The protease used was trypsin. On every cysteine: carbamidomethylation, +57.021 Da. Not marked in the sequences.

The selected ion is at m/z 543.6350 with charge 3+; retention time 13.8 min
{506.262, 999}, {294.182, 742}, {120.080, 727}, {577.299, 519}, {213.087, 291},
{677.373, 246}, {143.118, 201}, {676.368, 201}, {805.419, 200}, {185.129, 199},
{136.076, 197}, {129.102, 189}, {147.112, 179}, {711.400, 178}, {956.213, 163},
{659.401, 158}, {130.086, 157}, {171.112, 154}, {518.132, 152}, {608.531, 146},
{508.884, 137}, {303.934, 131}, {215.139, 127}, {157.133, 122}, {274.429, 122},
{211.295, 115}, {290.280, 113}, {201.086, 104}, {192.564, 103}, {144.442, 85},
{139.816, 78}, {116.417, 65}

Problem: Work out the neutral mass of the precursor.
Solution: The calculation (m/z − 1.00728) × 3 returns 1627.883 Da.

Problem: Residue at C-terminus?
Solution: Lysine [K].

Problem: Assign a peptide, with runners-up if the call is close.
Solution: IAAEGVVALEVAPDFK
Reliability: 0.99

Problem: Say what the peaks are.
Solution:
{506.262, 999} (y4), {294.182, 742} (y2), {120.080, 727} (imm(F)), {577.299, 519} (y5), {213.087, 291} (internal PD),
{677.373, 246} (unassigned), {143.118, 201} (internal VA-CO), {676.368, 201} (y6), {805.419, 200} (y7), {185.129, 199} (b2),
{136.076, 197} (unassigned), {129.102, 189} (y1-H2O), {147.112, 179} (y1), {711.400, 178} (b8), {956.213, 163} (unassigned),
{659.401, 158} (unassigned), {130.086, 157} (y1-NH3), {171.112, 154} (internal VA), {518.132, 152} (unassigned), {608.531, 146} (unassigned),
{508.884, 137} (unassigned), {303.934, 131} (unassigned), {215.139, 127} (unassigned), {157.133, 122} (a2), {274.429, 122} (unassigned),
{211.295, 115} (unassigned), {290.280, 113} (unassigned), {201.086, 104} (internal AE), {192.564, 103} (unassigned), {144.442, 85} (unassigned),
{139.816, 78} (unassigned), {116.417, 65} (unassigned)

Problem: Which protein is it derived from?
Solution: Elongation factor Ts (tsf, P55975, Helicobacter pylori), residues 56 to 71.

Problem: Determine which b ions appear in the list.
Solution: b2 and b8.